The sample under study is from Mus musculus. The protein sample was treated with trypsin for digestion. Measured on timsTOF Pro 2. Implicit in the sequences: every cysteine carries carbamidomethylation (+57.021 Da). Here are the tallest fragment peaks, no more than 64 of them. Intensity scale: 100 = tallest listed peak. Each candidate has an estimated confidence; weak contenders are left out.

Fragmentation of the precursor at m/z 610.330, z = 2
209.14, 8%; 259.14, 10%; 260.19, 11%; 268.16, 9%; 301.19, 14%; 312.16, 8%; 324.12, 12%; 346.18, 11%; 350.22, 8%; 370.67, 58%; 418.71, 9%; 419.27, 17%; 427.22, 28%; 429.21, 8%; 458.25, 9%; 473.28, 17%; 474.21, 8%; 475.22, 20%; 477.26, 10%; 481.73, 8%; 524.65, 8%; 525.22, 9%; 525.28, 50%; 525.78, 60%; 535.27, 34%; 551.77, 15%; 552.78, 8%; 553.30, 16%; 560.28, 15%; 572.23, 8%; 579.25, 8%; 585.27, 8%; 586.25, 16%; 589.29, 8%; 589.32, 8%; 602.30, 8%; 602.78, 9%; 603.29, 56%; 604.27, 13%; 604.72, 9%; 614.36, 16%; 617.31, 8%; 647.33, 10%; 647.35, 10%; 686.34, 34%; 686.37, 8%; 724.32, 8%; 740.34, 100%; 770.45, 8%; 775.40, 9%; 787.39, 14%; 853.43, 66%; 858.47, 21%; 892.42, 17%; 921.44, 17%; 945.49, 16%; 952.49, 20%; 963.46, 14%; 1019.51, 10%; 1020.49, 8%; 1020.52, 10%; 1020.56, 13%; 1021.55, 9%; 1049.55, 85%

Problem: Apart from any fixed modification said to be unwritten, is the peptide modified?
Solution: No.

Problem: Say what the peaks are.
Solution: y6 740.34, y9 1049.55, y7 853.43, y9^2 M+1 525.78, y6^2 370.67, y5 603.29, y9^2 525.28, y7^2 427.22, y8 952.49, y4 475.22, y5-NH3 586.25, y3 346.18, y7-NH3^2 418.71, b3 268.16, y5-H2O 585.27, internal-VIH 350.22

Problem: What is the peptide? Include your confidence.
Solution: AVPVIHQEGNR
Est. probability: 0.99
Likely interfering peptide: TRAELDTVCR (2+), giving y4 535.27, b6 686.34, b7 787.39, y7 892.42, y8 963.46